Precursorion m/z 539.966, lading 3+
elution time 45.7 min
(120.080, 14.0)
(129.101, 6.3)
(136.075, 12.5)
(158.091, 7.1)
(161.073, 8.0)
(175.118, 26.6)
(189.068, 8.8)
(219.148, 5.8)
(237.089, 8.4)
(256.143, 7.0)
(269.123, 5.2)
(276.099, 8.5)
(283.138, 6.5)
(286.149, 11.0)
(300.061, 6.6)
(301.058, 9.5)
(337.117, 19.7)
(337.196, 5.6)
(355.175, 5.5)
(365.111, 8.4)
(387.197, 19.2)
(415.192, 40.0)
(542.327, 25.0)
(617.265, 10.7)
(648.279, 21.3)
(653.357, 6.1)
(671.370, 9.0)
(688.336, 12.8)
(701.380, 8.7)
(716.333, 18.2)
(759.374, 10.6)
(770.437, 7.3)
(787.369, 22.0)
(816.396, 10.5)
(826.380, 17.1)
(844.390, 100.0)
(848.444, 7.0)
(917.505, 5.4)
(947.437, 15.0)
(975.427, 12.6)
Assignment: KKEDTVFVEPANIK 0.90
Formula: C73H120N18O23
Monoisotopic mass: 1616.8774 Da
Explained intensity: 16%
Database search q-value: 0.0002
Ions assigned:
m/z 542.33: y5
m/z 120.08: immonium F
m/z 671.37: y6
m/z 701.38: b6
m/z 770.44: y7
m/z 848.44: b7
m/z 129.10: b2(2+)
m/z 653.36: y6-H2O
m/z 917.51: y8

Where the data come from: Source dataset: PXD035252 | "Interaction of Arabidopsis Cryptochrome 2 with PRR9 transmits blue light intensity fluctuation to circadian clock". This sample is of Arabidopsis thaliana origin. Experimental condition: genotype: PRR9:PRR9-GFP transgenic; material: seedlings; treatment: blue light 40 µmol m-2 s-1; time: 5 h blue light from ZT0 (ZT5); medium: MS medium with 3% sucrose; extract: GFP-Trap immunoprecipitation of PRR9-GFP, on-bead trypsin digest. Digested with trypsin. Acquired on Orbitrap Fusion Lumos with HCD.